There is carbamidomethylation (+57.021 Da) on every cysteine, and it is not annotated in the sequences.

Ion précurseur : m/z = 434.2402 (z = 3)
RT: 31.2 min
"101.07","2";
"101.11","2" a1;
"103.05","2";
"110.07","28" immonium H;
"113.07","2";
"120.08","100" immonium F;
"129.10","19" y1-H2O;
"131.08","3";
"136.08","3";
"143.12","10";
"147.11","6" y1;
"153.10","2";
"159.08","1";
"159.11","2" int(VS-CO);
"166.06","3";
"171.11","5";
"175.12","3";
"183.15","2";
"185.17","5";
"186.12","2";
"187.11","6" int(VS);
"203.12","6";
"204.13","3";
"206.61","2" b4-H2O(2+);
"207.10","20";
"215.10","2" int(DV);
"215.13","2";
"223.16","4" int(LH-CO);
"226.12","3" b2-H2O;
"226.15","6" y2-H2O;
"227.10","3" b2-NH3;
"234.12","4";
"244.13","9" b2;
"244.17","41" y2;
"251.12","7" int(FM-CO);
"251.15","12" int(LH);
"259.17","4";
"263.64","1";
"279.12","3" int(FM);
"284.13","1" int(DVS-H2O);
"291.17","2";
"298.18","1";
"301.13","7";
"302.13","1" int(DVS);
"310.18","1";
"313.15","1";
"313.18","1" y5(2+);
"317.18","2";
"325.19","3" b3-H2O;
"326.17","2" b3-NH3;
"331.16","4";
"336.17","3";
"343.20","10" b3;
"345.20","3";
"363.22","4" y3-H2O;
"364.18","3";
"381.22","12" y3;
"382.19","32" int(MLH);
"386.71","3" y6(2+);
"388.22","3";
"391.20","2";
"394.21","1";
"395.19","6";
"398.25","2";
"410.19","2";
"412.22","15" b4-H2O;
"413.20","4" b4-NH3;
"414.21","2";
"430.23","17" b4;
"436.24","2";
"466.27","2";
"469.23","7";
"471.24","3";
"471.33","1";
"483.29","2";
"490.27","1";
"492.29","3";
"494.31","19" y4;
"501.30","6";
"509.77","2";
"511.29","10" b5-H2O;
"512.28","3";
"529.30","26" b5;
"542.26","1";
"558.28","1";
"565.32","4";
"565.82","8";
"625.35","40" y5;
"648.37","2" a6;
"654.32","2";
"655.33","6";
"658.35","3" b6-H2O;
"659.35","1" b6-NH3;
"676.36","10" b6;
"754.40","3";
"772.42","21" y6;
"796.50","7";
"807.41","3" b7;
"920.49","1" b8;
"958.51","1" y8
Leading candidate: KDVSVFMLHPK (prob. 0.99)
Elemental formula: C60H97N15O15S
Precursor error: -1.7 ppm
Explained intensity: 72%
Cleavages seen: 9 of 10
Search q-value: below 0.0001
Source protein: Threonine synthase (SMACR_08873, A0A8S8ZFR0)
Protein's organism: Sordaria macrospora
Stretches of unproven order: K1-D2

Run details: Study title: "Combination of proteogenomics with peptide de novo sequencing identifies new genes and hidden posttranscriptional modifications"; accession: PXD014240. Sampled organism(s): Sordaria macrospora. Conditions of this sample: strain: R19027 (wild type); genotype: wild type; genome: PRJNA391581; material: mycelium; time: 7 days; medium: BMM liquid medium; method: trypsin digestion, pH 8. Proteins were digested with trypsin.